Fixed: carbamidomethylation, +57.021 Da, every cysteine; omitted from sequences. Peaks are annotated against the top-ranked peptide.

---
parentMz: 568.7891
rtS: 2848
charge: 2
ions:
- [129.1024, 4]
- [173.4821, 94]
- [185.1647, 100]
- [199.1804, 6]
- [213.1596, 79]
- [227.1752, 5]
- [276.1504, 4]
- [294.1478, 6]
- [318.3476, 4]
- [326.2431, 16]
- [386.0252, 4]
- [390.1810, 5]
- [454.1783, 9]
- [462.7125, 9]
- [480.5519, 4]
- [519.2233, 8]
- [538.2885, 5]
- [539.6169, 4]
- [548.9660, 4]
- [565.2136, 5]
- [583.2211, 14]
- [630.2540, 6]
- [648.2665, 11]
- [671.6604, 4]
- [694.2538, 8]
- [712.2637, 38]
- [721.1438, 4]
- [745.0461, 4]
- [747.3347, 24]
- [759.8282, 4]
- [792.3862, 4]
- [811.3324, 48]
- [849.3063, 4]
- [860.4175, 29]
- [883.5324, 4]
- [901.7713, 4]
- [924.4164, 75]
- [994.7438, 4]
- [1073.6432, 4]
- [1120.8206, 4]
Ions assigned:
y2	294.1478
y3	454.1783
y4	583.2211
y5	712.2637
y6	811.3324
y7	924.4164
y7^2	462.7125
b2	213.1596
b3	326.2431
y1-H2O	129.1024
y3-CH4SO	390.1810
y4-CH4SO	519.2233
y4-H2O	565.2136
y5-CH4SO	648.2665
y5-H2O	694.2538
y6-CH4SO	747.3347
y7-CH4SO	860.4175
a2	185.1647
II-CO internal	199.1804
II internal	227.1752
Sequences that fit:
#1 VIIVEECM(ox)K [0.99]
Modifications: oxidation on M8
Elemental formula: C48H85N11O16S2
Calculated mass: 1135.5617 Da
Explained intensity: 74%
Backbone bonds with an ion: 6 of 8
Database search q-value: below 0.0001
Neutral mass: 1135.564 Da
Order taken from the database: V1-I2, M8-K9

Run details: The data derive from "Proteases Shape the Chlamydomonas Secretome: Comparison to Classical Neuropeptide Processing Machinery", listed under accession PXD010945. The sample derives from Chlamydomonas reinhardtii. Experimental condition: material: soluble secretome of mating gametes; extract: SDS-PAGE gel slice, tryptic digest. The enzyme used for digestion was trypsin. Peptides were fragmented with HCD and the spectra were recorded on Orbitrap Fusion.